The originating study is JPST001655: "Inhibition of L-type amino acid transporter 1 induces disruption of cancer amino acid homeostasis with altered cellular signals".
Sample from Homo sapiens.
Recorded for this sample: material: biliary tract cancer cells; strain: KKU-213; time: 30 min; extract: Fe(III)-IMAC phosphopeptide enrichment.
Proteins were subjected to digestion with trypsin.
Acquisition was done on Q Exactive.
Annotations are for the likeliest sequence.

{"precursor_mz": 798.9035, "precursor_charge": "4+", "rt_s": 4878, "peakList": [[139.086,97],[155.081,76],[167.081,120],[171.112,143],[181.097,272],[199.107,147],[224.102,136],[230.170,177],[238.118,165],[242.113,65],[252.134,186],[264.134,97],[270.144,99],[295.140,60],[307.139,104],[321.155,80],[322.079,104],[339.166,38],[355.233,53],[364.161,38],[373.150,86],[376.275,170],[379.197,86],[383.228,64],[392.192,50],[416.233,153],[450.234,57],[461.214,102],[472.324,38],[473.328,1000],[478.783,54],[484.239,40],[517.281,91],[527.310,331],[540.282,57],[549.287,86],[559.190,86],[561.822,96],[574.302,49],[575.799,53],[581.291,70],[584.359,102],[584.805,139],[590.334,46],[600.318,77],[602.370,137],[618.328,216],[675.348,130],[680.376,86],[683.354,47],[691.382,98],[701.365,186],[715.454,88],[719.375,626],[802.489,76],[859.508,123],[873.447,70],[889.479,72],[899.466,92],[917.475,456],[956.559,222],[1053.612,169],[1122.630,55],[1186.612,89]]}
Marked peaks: y1 at 376.275; y2 at 473.328; y3 at 602.370; y4 at 715.454; y5 at 802.489; y6 at 859.508; y7 at 956.559; y7^2 at 478.783; y8 at 1053.612; y8^2 at 527.310; b2 at 416.233; b3 at 517.281; b4 at 618.328; b5 at 719.375; b7 at 917.475; y3-H2O at 584.359; y9-H3PO4 at 1122.630; y9-H3PO4^2 at 561.822; b4-H2O at 600.318; b5-H2O at 701.365; b7-H2O at 899.466; a4 at 590.334; a5 at 691.382; a7 at 889.479; internal PG at 155.081; internal TP-CO at 171.112; internal TP-H2O at 181.097; internal TP at 199.107; internal PGS-H2O at 224.102; internal PGS at 242.113; internal PPG at 252.134; internal PGSP at 339.166; internal PGSLE at 484.239; internal PPGSLE at 581.291; cleaved tag at 230.170
Match: [+229.1629]-ADTTTPTPT[+79.9663]AILAPGSPAS[+79.9663]PPGSLEPK[+229.1629]
Assignment confidence: weak, 40%
Alternative assignments: [+229.1629]-ADTTTPTPTAILAPGS[+79.9663]PAS[+79.9663]PPGSLEPK[+229.1629], very weak, 30%; [+229.1629]-ADTTTPT[+79.9663]PTAILAPGSPAS[+79.9663]PPGSLEPK[+229.1629], very weak, 20%
The doubt is over which residue is modified.
Source protein: Bromodomain-containing protein 2 (BRD2, P25440)
Residues: 283-309